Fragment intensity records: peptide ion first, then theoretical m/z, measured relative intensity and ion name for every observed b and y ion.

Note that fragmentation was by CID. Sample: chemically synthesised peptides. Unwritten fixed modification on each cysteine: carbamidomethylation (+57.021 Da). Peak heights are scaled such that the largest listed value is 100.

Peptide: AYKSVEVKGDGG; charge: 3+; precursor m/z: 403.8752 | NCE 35
133.061 2 y2
182.105 1 b3^2
217.106 1 y5^2
235.108 16 b2
248.088 1 y3
266.640 11 y6^2
275.155 4 b5^2
305.109 6 y4
331.161 9 y7^2
339.676 39 b6^2
363.203 4 b3
389.211 24 b7^2
424.211 1 y9^2
433.204 23 y5
450.235 6 b4
453.258 6 b8^2
481.769 3 b9^2
488.259 79 y10^2
532.273 51 y6
539.282 16 b10^2
549.303 12 b5
567.793 100 b11^2
569.791 29 y11^2
661.315 12 y7
678.346 13 b6
760.384 1 y8
777.414 8 b7
847.416 1 y9
962.531 1 b9
975.511 1 y10

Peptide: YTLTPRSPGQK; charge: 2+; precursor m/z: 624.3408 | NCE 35
265.118 9 b2
275.171 1 y2
332.193 9 y3
378.202 2 b3
385.219 5 y7^2
410.222 1 b7^2
429.246 8 y4
435.743 14 y8^2
479.250 10 b4
487.259 5 b9^2
492.285 30 y9^2
516.278 5 y5
542.809 76 y10^2
551.288 5 b10^2
576.303 3 b5
672.379 2 y6
732.404 6 b6
769.432 74 y7
819.436 10 b7
870.479 22 y8
916.489 1 b8
973.510 5 b9
983.563 14 y9
1084.611 100 y10
1101.569 76 b10

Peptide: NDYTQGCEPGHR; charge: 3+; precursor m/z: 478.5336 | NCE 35
156.593 1 y2^2
175.119 1 y1
185.103 3 y3^2
230.077 22 b2
233.630 6 y4^2
298.151 1 y5^2
312.178 1 y2
369.199 2 y3
378.166 2 y6^2
393.140 16 b3
406.677 30 y7^2
466.252 14 y4
470.706 11 y8^2
494.188 4 b4
521.230 83 y9^2
595.295 5 y5
602.762 100 y10^2
622.247 2 b5
630.241 1 b11^2
660.275 25 y11^2
679.268 1 b6
755.325 1 y6
812.347 2 y7
839.299 1 b7
940.405 1 y8
968.341 1 b8
1041.453 1 y9
1065.394 1 b9
1122.416 1 b10

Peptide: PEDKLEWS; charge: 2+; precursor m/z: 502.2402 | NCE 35
227.103 17 b2
292.129 23 y2
292.158 23 b5^2
342.130 11 b3
356.679 2 b6^2
389.193 1 y6^2
421.172 2 y3
449.719 100 b7^2
470.225 13 b4
534.256 1 y4
583.309 8 b5
662.351 6 y5
712.351 49 b6
777.378 48 y6
898.430 10 b7
906.420 20 y7

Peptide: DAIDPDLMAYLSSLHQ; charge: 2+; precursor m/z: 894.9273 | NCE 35
284.135 6 y2
300.155 6 b3
397.219 6 y3
415.182 18 b4
484.251 30 y4
512.235 3 b5
571.283 43 y5
627.262 5 b6
639.313 1 y11^2
684.367 39 y6
687.840 32 y12^2
740.346 26 b7
745.353 23 y13^2
801.895 16 y14^2
821.893 14 b15^2
837.414 4 y15^2
847.431 49 y7
871.387 34 b8
918.468 54 y8
942.424 27 b9
1049.508 49 y9
1105.487 29 b10
1162.593 10 y10
1218.571 33 b11
1277.620 5 y11
1305.603 28 b12
1374.672 100 y12
1392.635 2 b13
1489.699 41 y13
1505.719 3 b14
1602.783 1 y14
1642.778 3 b15
1673.820 1 y15

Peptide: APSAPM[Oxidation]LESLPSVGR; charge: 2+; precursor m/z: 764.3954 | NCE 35
232.140 4 y2
256.129 4 b3
327.166 10 b4
331.209 1 y3
358.208 2 y7^2
418.241 4 y4
424.219 1 b5
479.272 1 y9^2
515.294 68 y5
552.790 1 y10^2
571.254 2 b6
601.316 100 y11^2
628.378 10 y6
636.834 17 y12^2
680.350 2 y13^2
684.339 4 b7
715.410 29 y7
728.877 24 y14^2
813.381 7 b8
844.452 19 y8
900.413 3 b9
957.536 14 y9
1013.497 19 b10
1104.572 5 y10
1110.550 1 b11
1197.582 1 b12
1201.625 67 y11
1272.662 5 y12
1296.650 5 b13
1353.672 1 b14
1359.694 8 y13
1456.746 1 y14

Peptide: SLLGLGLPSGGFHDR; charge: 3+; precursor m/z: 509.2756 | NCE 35
145.577 1 y2^2
175.119 1 y1
201.123 18 b2
214.106 1 y3^2
287.640 1 y4^2
290.146 1 y2
314.207 11 b3
316.151 1 y5^2
344.662 1 y6^2
371.229 5 b4
388.178 1 y7^2
436.704 28 y8^2
484.313 24 b5
521.757 1 y10^2
541.334 3 b6
574.273 1 y4
606.810 68 y12^2
631.295 1 y5
654.419 4 b7
663.352 100 y13^2
676.354 1 b14^2
688.316 1 y6
719.894 1 y14^2
751.471 1 b8
775.348 1 y7
838.503 1 b9
872.401 4 y8
895.525 1 b10
952.546 1 b11
985.485 1 y9
1042.506 1 y10
1212.612 1 y12

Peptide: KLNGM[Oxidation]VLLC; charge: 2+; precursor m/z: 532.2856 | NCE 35
179.048 44 y1
207.129 1 b4^2
242.186 3 b2
292.133 41 y2
330.181 1 b6^2
356.229 3 b3
386.723 5 b7^2
405.217 13 y3
413.251 2 b4
443.265 10 b8^2
504.285 24 y4
560.286 12 b5
651.320 6 y5
659.354 20 b6
708.342 22 y6
772.439 55 b7
822.385 9 y7
885.523 100 b8
935.469 2 y8

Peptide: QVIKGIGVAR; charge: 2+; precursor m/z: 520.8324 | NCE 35
175.119 32 y1
228.134 17 b2
246.156 6 y2
258.169 2 y5^2
286.679 8 y6^2
320.213 1 b6^2
341.218 13 b3
345.224 4 y3
348.724 4 b7^2
350.727 13 y7^2
398.258 17 b8^2
402.246 23 y4
407.269 54 y8^2
433.777 12 b9^2
456.803 36 y9^2
469.313 15 b4
515.330 13 y5
526.335 3 b5
572.352 100 y6
639.419 8 b6
696.440 4 b7
700.446 27 y7
795.509 2 b8
813.531 50 y8
866.546 12 b9
912.599 20 y9

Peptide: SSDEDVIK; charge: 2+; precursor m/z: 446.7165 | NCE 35
147.113 15 y1
175.071 23 b2
260.197 6 y2
290.098 3 b3
359.265 6 y3
359.685 6 y6^2
403.201 5 y7^2
419.141 5 b4
474.292 5 y4
534.168 2 b5
603.335 12 y5
633.236 4 b6
718.362 100 y6
746.320 9 b7
805.394 7 y7

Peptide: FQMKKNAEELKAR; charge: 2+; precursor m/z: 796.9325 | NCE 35
246.156 4 y2
276.134 23 b2
373.214 1 y6^2
374.251 5 y3
389.207 1 b6^2
407.175 12 b3
408.732 1 y7^2
465.754 3 y8^2
487.335 21 y4
489.247 1 b8^2
529.801 8 y9^2
535.270 4 b4
593.849 25 y10^2
610.311 1 b10^2
616.378 18 y5
659.369 57 y11^2
663.365 19 b5
709.877 4 b12^2
723.398 6 y12^2
745.420 13 y6
777.408 7 b6
816.457 26 y7
848.445 5 b7
930.500 97 y8
977.487 6 b8
1058.595 100 y9
1106.530 11 b9
1186.690 20 y10
1219.614 22 b10
1317.731 20 y11
1347.709 6 b11
1418.746 5 b12

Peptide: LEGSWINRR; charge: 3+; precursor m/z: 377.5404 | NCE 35
166.114 1 y2^2
175.119 1 y1
223.135 1 y3^2
243.134 19 b2
300.155 1 b3
331.220 1 y2
372.717 1 y5^2
387.187 1 b4
416.233 1 y6^2
444.744 100 y7^2
445.263 62 y3
478.751 1 b8^2
509.265 29 y8^2
558.347 1 y4
573.267 1 b5
686.351 1 b6
744.426 1 y5
888.480 1 y7

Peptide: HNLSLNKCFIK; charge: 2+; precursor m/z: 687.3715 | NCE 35
252.109 21 b2
260.197 3 y2
283.158 1 b5^2
348.199 4 y5^2
365.193 9 b3
404.227 2 b7^2
405.221 1 y6^2
407.265 5 y3
452.225 4 b4
461.763 1 y7^2
484.243 2 b8^2
505.279 5 y8^2
557.777 13 b9^2
561.821 1 y9^2
565.309 7 b5
567.296 16 y4
614.319 24 b10^2
618.842 74 y10^2
679.352 100 b6
695.391 4 y5
807.447 12 b7
809.434 14 y6
922.518 12 y7
967.478 1 b8
1009.550 45 y8
1114.546 9 b9
1122.634 51 y9
1227.630 14 b10
1236.677 17 y10